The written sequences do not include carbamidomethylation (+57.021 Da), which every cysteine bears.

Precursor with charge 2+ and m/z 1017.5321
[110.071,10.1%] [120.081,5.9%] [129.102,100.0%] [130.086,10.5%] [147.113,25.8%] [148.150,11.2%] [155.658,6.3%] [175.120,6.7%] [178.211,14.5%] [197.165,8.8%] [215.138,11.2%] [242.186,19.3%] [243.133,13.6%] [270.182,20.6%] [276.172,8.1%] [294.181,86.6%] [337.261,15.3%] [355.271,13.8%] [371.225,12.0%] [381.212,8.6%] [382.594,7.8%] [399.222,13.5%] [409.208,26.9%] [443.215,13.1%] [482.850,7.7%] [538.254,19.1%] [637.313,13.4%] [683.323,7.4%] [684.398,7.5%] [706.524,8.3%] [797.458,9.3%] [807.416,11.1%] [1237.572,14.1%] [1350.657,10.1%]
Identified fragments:
y1-H2O	129.102
y2	294.181
y3	409.208
y1	147.113
int. GLV	270.182
b2	242.186
y4	538.254
b3-H2O	337.261
y11	1237.572
b3	355.271
int. LE	243.133
int. GLVE	399.222
y5	637.313
int. LEAE	443.215
int. LE-CO	215.138
y7	807.416
y1-NH3	130.086
y12	1350.657
y2-H2O	276.172
b6	684.398
imm(F)	120.081
Candidate sequences: {"LKLEAELGNMQGLVEDFK": 0.99}
Modifications: none | Chemical formula: C90H148N22O29S | Share of listed intensity explained: 79% | Neutral mass: 2033.050 Da | Order not shown by the fragments: L1-K2, E4-E6, G8-Q11, G12-L13

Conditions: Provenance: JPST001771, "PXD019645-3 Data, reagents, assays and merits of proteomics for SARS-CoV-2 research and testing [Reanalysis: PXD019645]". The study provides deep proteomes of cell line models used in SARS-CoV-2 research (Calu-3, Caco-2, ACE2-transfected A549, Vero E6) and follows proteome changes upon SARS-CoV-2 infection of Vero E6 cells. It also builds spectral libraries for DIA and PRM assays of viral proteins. Experimental condition: material: cells. Enzymatic digestion was performed using trypsin. What were the spectra measured on? Orbitrap Fusion Lumos.